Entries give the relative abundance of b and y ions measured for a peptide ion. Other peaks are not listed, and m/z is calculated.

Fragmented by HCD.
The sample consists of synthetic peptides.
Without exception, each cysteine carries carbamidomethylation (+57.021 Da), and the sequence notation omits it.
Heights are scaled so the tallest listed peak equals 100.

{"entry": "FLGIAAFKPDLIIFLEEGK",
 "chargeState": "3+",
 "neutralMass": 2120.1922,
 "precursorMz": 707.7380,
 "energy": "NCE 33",
 "peaks": {"147.113": [17, "y1"], "204.134": [17, "y2"], "261.160": [100, "b2"], "318.181": [15, "b3"], "333.177": [14, "y3"], "431.265": [9, "b4"], "462.219": [11, "y4"], "573.340": [9, "b6"], "575.304": [15, "y5"], "722.372": [23, "y6"], "845.974": [9, "y15(2+)"], "931.027": [61, "y17(2+)"], "948.540": [9, "y8"]}}

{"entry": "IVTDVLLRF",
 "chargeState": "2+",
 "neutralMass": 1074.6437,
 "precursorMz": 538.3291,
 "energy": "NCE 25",
 "peaks": {"166.086": [2, "y1"], "213.160": [46, "b2"], "314.207": [5, "b3"], "322.187": [5, "y2"], "324.216": [1, "y5(2+)"], "429.234": [6, "b4"], "432.253": [5, "y7(2+)"], "435.271": [8, "y3"], "455.790": [5, "b8(2+)"], "481.787": [1, "y8(2+)"], "528.303": [4, "b5"], "548.355": [15, "y4"], "641.387": [2, "b6"], "647.424": [10, "y5"], "754.471": [1, "b7"], "762.451": [13, "y6"], "863.499": [100, "y7"], "910.572": [1, "b8"], "962.567": [8, "y8"]}}

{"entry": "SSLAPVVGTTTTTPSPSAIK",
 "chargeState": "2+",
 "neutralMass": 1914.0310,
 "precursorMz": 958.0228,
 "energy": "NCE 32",
 "peaks": {"147.113": [6, "y1"], "175.071": [7, "b2"], "260.197": [6, "y2"], "288.155": [50, "b3"], "331.234": [4, "y3"], "359.193": [27, "b4"], "418.266": [2, "y4"], "456.245": [9, "b5"], "515.319": [39, "y5"], "555.314": [16, "b6"], "602.351": [4, "y6"], "654.382": [6, "b7"], "680.870": [2, "y14(2+)"], "699.404": [90, "y7"], "711.404": [2, "b8"], "778.930": [27, "y16(2+)"], "800.451": [28, "y8"], "814.449": [4, "y17(2+)"], "901.499": [23, "y9"], "1002.547": [25, "y10"], "1103.594": [31, "y11"], "1204.642": [23, "y12"], "1261.663": [100, "y13"], "1360.732": [44, "y14"], "1459.800": [8, "y15"], "1556.853": [57, "y16"], "1627.890": [2, "y17"]}}

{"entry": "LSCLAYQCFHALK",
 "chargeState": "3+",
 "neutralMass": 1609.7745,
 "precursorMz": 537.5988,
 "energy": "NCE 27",
 "peaks": {"147.113": [49, "y1"], "201.123": [52, "b2"], "260.197": [31, "y2"], "331.234": [11, "y3"], "361.154": [33, "b3"], "533.761": [44, "y8(2+)"], "545.275": [7, "b5"], "569.279": [70, "y9(2+)"], "625.821": [52, "y10(2+)"], "705.836": [88, "y11(2+)"], "749.352": [100, "y12(2+)"], "775.392": [49, "y6"], "903.451": [24, "y7"], "1066.514": [29, "y8"], "1137.551": [33, "y9"]}}

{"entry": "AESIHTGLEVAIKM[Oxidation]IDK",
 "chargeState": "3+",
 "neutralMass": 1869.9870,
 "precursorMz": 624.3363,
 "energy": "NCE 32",
 "peaks": {"147.113": [100, "y1"], "201.087": [68, "b2"], "262.140": [9, "y2"], "288.119": [46, "b3"], "401.203": [9, "b4"], "467.276": [17, "y8(2+)"], "469.733": [9, "b9(2+)"], "519.267": [11, "b10(2+)"], "522.259": [39, "y4"], "538.262": [44, "b5"], "616.850": [11, "y11(2+)"], "639.310": [14, "b6"], "650.354": [39, "y5"], "667.373": [32, "y12(2+)"], "735.903": [92, "y13(2+)"], "763.438": [44, "y6"], "792.445": [17, "y14(2+)"], "805.435": [18, "b15(2+)"], "809.415": [33, "b8"], "834.475": [73, "y7"], "835.961": [54, "y15(2+)"], "933.544": [14, "y8"], "938.458": [75, "b9"], "1108.563": [13, "b11"]}}

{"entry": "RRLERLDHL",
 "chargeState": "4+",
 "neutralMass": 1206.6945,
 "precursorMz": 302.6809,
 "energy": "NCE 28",
 "peaks": {"132.102": [9, "y1"], "157.108": [3, "b2(2+)"], "237.817": [4, "b5(3+)"], "269.161": [1, "y2"], "275.512": [1, "b6(3+)"], "278.172": [2, "b4(2+)"], "313.854": [100, "b7(3+)"], "356.222": [3, "b5(2+)"], "359.541": [10, "b8(3+)"], "412.764": [3, "b6(2+)"], "470.278": [20, "b7(2+)"], "555.336": [1, "b4"]}}

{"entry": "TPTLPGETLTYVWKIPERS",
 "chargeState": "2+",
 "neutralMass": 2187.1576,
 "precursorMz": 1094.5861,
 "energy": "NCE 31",
 "peaks": {"199.108": [45, "b2"], "262.151": [8, "y2"], "300.155": [62, "b3"], "391.194": [2, "y3"], "413.239": [50, "b4"], "488.246": [100, "y4"], "510.292": [4, "b5"], "567.314": [2, "b6"], "601.330": [28, "y5"], "696.356": [7, "b7"], "729.425": [17, "y6"], "797.404": [2, "b8"], "888.470": [28, "y15(2+)"], "910.488": [3, "b9"], "915.505": [30, "y7"], "945.012": [5, "y16(2+)"], "1014.573": [9, "y8"], "1177.636": [10, "y9"], "1273.667": [3, "b12"], "1278.684": [12, "y10"], "1391.768": [7, "y11"], "1492.816": [8, "y12"], "1678.880": [3, "y14"]}}

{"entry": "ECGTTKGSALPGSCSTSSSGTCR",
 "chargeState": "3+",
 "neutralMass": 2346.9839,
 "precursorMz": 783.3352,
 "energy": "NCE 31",
 "peaks": {"493.219": [13, "y4"], "580.251": [17, "y5"], "667.283": [26, "y6"], "672.269": [100, "y13(2+)"], "754.315": [37, "y7"], "855.362": [32, "y8"], "892.383": [14, "b9"], "942.395": [40, "y9"], "1005.467": [34, "b10"], "1029.963": [11, "y21(2+)"], "1102.425": [14, "y10"], "1189.457": [10, "y11"], "1246.479": [10, "y12"], "1343.531": [23, "y13"]}}

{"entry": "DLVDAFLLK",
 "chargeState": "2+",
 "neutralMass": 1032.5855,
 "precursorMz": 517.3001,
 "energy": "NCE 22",
 "peaks": {"147.113": [4, "y1"], "229.118": [82, "b2"], "260.197": [4, "y2"], "328.187": [17, "b3"], "373.281": [2, "y3"], "403.245": [12, "y7(2+)"], "443.214": [2, "b4"], "459.787": [2, "y8(2+)"], "514.251": [2, "b5"], "520.349": [4, "y4"], "591.386": [9, "y5"], "661.319": [1, "b6"], "706.413": [72, "y6"], "774.403": [2, "b7"], "805.482": [100, "y7"], "887.487": [1, "b8"]}}

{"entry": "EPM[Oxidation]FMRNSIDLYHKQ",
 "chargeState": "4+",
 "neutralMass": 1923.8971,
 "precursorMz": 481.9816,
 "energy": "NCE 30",
 "peaks": {"147.076": [58, "y1"], "206.619": [18, "y3(2+)"], "275.171": [45, "y2"], "288.150": [32, "y4(2+)"], "344.692": [66, "y5(2+)"], "402.206": [33, "y6(2+)"], "412.230": [100, "y3"], "425.226": [40, "y10(3+)"], "458.748": [16, "y7(2+)"], "468.907": [68, "y11(3+)"], "502.264": [10, "y8(2+)"], "517.929": [75, "y12(3+)"], "559.285": [14, "y9(2+)"], "566.941": [22, "y13(3+)"], "575.294": [69, "y4"], "599.292": [8, "y14(3+)"], "688.378": [20, "y5"], "702.856": [8, "y11(2+)"], "776.390": [6, "y12(2+)"], "803.405": [63, "y6"]}}

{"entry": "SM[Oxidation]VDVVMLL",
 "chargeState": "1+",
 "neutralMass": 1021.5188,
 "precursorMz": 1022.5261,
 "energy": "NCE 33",
 "peaks": {"235.075": [79, "b2"], "334.143": [26, "b3"], "449.170": [100, "b4"], "548.238": [63, "b5"], "647.307": [32, "b6"]}}

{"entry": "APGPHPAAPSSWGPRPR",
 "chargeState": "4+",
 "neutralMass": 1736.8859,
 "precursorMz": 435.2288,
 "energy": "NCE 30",
 "peaks": {"169.097": [18, "b2"], "175.119": [4, "y1"], "226.119": [1, "b3"], "230.619": [1, "b5(2+)"], "263.166": [1, "y4(2+)"], "272.172": [3, "y2"], "279.145": [26, "b6(2+)"], "291.677": [1, "y5(2+)"], "314.664": [17, "b7(2+)"], "323.171": [1, "b4"], "347.186": [25, "y9(3+)"], "350.182": [1, "b8(2+)"], "370.865": [1, "y10(3+)"], "384.717": [2, "y6(2+)"], "426.895": [55, "y12(3+)"], "428.233": [6, "y7(2+)"], "442.225": [1, "b10(2+)"], "460.230": [8, "b5"], "471.749": [18, "y8(2+)"], "472.581": [20, "y13(3+)"], "504.932": [6, "y14(3+)"], "520.275": [83, "y9(2+)"], "523.939": [51, "y15(3+)"], "525.326": [1, "y4"], "555.794": [47, "y10(2+)"], "556.290": [100, "y16(3+)"], "557.283": [7, "b6"], "582.347": [1, "y5"], "591.312": [27, "y11(2+)"], "628.320": [6, "b7"], "639.839": [90, "y12(2+)"], "699.357": [3, "b8"], "708.368": [5, "y13(2+)"], "756.895": [1, "y14(2+)"], "768.426": [1, "y6"], "785.405": [1, "y15(2+)"], "855.458": [1, "y7"], "883.442": [1, "b10"], "942.490": [1, "y8"], "1039.543": [1, "y9"]}}